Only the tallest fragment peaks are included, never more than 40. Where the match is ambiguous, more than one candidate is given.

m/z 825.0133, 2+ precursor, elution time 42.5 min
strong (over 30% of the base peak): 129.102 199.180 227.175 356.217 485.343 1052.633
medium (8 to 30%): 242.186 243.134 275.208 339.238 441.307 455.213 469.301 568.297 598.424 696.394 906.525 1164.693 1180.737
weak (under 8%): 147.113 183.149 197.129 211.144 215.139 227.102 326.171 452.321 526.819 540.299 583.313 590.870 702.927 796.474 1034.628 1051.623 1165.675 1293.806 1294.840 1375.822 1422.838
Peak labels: y1 147.11; y2 275.21; y4 485.34; y5 598.42; y9 1052.63; y9 2+ 526.82; y10 1180.74; y10 2+ 590.87; y11 1293.81; y12 1422.84; b2 227.18; b3 356.22; b4 469.30; b10 1164.69; y1-H2O 129.10; y9-H2O 1034.63; y12-H2O 2+ 702.93; a2 199.18; a4 441.31; int. LP-CO 183.15; int. LP 211.14; int. LE-CO 215.14; int. PE 227.10; int. IK 242.19; int. LE 243.13; int. PEV 326.17; int. IKP 339.24; int. LPLK 452.32; int. PEVE 455.21; int. PEVEL 568.30
Peptide: LLEIKPEVELPLKK (0.99)
Mods: none
Chemical formula: C78H137N17O21
Theoretical neutral mass: 1648.0175 Da
Error: -3.3 ppm
Backbone bonds with an ion: 8 of 13
Protein match: Zinc finger protein DPF3 (DPF3, Q92784)
Location: 95-108
Taxon: Homo sapiens
Precursor neutral mass: 1648.012 Da

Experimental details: Source organism: Homo sapiens. Digestion: trypsin. Fragmentation technique: HCD.